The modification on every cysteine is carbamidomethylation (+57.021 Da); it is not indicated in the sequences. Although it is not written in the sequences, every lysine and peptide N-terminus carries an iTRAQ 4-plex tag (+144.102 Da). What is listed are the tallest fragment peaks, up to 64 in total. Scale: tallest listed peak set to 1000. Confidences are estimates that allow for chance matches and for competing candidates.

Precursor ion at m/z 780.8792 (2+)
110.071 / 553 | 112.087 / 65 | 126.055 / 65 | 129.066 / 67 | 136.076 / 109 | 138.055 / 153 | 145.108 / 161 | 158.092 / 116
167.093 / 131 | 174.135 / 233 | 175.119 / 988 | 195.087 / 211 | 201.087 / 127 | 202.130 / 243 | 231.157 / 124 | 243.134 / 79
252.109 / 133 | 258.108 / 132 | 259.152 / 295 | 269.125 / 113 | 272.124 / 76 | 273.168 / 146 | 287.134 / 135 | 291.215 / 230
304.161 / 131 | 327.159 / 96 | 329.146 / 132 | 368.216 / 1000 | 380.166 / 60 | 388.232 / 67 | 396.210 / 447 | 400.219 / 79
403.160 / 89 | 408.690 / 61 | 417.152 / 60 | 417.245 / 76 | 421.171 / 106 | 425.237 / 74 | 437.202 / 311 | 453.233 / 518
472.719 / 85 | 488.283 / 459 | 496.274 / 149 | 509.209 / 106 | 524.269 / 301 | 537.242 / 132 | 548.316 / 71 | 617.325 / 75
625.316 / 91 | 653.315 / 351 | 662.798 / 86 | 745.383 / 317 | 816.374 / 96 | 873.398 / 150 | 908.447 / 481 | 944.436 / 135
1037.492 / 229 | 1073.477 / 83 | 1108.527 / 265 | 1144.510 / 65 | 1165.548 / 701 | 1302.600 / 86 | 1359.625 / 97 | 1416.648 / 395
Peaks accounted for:
y1+ +R 175.119
y2+ +E 304.161
y3+ +L 417.245
y4+ +A 488.283
y5+ +E 617.325
y7+ +GA 745.383
y8+ +Y 908.447
y9+ +E 1037.492
y10+ +A 1108.527
y11+ +G 1165.548
y12+ +H 1302.600
y13+ +G 1359.625
b1+ +G 202.130
b2+ +G 259.152
b3+ +H 396.210
b4+ +G 453.233
b5+ +A 524.269
b6+ +E 653.315
b7+ +Y 816.374
b7++ 408.690
b8+ +G 873.398
b8++ 437.202
b9+ +A 944.436
b9++ 472.719
b10+ +E 1073.477
b10++ 537.242
b11+ +A 1144.510
y1-NH3+ 158.092
y2-NH3+ 287.134
y3-NH3+ 400.219
a1+ 174.135
a2+ 231.157
a3+ 368.216
a4+ 425.237
a5+ 496.274
a6+ 625.316
int GA 129.066
int GH-CO 167.093
int GH 195.087
int AE 201.087
int LE 243.134
int GHG 252.109
int GAE 258.108
int AEA 272.124
int GAEA 329.146
int GAEY 421.171
imm(H) 110.071
imm(R-NH3) 112.087
imm(Y) 136.076
cleaved tag 145.108
Candidate: GGHGAEYGAEALER
How sure: 0.99
Mods: only the fixed ones | Chemical formula: C63[13C]3H101N20[15N]O23 | Precursor mass error: -0.8 ppm | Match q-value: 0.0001 | Observed mass: 1559.744 Da

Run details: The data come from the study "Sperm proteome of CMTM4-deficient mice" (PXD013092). Source organism: Mus musculus. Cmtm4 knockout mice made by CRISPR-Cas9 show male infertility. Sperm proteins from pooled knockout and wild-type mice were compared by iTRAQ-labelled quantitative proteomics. Recorded for this sample: material: sperm; itraq mix: Cmtm4 knockout and wild type. enzyme=trypsin. Recorded on Q Exactive.